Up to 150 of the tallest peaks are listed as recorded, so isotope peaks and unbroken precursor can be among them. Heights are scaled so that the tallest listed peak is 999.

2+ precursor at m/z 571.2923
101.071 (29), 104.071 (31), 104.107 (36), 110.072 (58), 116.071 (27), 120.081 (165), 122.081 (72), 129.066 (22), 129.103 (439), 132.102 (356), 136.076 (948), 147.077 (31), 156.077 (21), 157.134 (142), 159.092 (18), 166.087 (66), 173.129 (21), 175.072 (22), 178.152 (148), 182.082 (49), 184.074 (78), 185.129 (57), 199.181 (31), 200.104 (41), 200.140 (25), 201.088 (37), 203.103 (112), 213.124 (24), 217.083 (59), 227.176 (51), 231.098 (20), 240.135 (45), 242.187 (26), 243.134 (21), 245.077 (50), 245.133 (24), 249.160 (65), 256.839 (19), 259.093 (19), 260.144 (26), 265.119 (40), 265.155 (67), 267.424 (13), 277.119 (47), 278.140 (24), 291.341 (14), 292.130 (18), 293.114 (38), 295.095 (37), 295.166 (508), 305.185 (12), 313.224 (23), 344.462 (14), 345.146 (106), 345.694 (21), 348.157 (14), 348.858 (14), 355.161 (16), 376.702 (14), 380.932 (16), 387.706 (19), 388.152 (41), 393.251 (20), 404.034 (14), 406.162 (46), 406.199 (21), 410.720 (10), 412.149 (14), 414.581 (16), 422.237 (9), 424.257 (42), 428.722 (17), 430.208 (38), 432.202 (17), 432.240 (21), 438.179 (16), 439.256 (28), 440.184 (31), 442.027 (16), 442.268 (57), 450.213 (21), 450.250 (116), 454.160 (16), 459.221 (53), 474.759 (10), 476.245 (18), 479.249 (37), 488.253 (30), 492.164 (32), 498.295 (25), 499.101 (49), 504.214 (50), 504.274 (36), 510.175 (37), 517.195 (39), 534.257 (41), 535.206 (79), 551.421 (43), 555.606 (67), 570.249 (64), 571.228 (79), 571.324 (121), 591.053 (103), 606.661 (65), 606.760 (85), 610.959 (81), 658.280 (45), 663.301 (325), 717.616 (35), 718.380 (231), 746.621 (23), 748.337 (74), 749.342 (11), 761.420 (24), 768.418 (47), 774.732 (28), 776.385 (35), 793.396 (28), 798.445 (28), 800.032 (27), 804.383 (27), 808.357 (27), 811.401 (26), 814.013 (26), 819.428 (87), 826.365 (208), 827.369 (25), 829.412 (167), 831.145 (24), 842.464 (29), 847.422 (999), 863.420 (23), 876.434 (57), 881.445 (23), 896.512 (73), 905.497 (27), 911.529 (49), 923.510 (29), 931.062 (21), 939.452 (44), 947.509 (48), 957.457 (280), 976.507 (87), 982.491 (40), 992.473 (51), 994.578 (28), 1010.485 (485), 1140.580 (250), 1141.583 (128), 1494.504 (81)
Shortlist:
1. ALKEEFEYI (95%)
PTMs: none
Molecular formula: C54H80N10O17
Calculated monoisotopic mass: 1140.5703 Da
Precursor error: -0.2 ppm
Intensity explained: 48%
Cleavages seen: 6 of 8
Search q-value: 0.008
Neutral mass: 1140.570 Da
Order taken from the database: A1-L2, E5-F6
Assignments: y1 = 132.10 | y2 = 295.17 | y7 = 957.46 | b2 = 185.13 | b3 = 313.22 | b4 = 442.27 | b6 = 718.38 | b7 = 847.42 | b8 = 1010.49 | y3-H2O = 406.20 | y7-H2O = 939.45 | b4-H2O = 424.26 | b4-NH3^2 = 213.12 | b7-H2O = 829.41 | b8-H2O = 992.47 | a2 = 157.13 | a7 = 819.43 | a8 = 982.49 | precursor = 1141.58 | internal EE-CO = 231.10 | internal LK = 242.19 | internal EE = 259.09 | internal EY-CO = 265.12 | internal EF = 277.12 | internal EY = 293.11 | internal EEF-H2O = 388.15 | internal EEF = 406.16 | internal FEY = 440.18 | internal KEEF = 534.26 | internal EEFE = 535.21 | Imm-F = 120.08 | Imm-Y = 136.08

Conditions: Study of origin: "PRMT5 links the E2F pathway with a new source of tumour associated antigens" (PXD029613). Sample source (organism): Homo sapiens. Conditions of this sample: strain: HCT116; material: colon cancer cells. The spectra come from peptides that were not subjected to protease digestion. Data were collected on Orbitrap Fusion Lumos.